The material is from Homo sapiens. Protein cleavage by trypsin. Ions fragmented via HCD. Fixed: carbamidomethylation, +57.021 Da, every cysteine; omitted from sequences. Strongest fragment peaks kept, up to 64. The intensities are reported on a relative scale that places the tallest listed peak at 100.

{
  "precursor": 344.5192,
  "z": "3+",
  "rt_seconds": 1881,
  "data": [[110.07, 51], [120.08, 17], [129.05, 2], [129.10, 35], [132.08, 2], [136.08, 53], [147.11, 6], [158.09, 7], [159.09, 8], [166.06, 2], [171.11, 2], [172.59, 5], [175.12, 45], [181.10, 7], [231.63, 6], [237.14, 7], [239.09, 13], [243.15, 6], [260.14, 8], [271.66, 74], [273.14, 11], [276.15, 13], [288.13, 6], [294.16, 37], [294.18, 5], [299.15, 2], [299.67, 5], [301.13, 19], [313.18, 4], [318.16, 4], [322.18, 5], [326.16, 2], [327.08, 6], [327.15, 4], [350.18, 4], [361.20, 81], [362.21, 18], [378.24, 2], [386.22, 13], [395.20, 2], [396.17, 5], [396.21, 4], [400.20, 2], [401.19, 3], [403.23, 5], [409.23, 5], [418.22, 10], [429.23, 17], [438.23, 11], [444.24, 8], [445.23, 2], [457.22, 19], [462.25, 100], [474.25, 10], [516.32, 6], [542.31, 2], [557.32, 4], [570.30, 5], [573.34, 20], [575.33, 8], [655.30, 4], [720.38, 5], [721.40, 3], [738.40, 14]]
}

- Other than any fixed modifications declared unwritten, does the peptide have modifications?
  Nope.

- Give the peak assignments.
  y1 175.12, y2 361.20, y3 462.25, y3^2 231.63, y4 575.33, y5 738.40, y6^2 438.23, b3 294.16, b4 457.22, b5 570.30, b7^2 429.23, y1-17 158.09, y2-17^2 172.59, y3-18 444.24, y4-18 557.32, y5-18 720.38, b3-18 276.15, a2 129.10, a5 542.31, int. VH 237.14, int. TW-28 260.14, int. HY-28 273.14, int. TW 288.13, int. HY 301.13, int. VHY 400.20, imm H 110.07, imm Y 136.08, imm W 159.09

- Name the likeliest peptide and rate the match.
  1. GVHYITWR (99%)

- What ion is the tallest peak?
  m/z 462.25, ion y3, the last 3 residues (TWR), charge 1+.

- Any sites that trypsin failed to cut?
  Missed sites: 0.

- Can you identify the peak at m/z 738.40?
  The peak at m/z 738.40 is assigned to y5, which represents the last 5 residues (YITWR), charge 1+.